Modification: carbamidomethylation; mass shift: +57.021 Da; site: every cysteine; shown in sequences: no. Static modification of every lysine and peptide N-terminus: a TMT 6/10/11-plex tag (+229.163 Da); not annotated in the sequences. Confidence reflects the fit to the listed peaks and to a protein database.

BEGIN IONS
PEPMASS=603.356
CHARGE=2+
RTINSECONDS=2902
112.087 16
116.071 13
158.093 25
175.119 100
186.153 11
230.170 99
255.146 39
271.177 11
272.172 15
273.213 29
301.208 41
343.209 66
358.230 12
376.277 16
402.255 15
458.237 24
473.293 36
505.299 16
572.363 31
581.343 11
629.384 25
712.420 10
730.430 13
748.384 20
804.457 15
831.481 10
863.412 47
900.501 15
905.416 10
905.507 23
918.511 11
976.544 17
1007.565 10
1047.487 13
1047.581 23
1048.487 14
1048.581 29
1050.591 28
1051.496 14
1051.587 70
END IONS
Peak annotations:
175.12 y1
230.17 intact tag
301.21 b1
473.29 b3
572.36 b4
273.21 a1
629.38 b5
158.09 y1-NH3
905.51 y9
112.09 R-NH3 immonium
804.46 y8
402.26 b2
900.50 b8-H2O
730.43 b6
271.18 y2-NH3
918.51 b8
712.42 b6-H2O
831.48 b7
ID: ATAVGTTSLR - 0.99
Modifications: only the fixed ones; Explained intensity: 50%; Protein match: Nuclear pore membrane glycoprotein 210 (Gp210, A1Z6H7); Location: 592-601; Order not fixed by the main ion series: none

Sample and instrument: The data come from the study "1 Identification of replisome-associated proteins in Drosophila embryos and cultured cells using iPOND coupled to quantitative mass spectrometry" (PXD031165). The sample was sourced from Drosophila melanogaster. The sample: extract: iPOND streptavidin pull-down of EdU-labelled nascent chromatin; multiplexed conditions: EdU pulse and thymidine chase replicates. Digestion was done with trypsin. For these spectra the fragmentation method was HCD.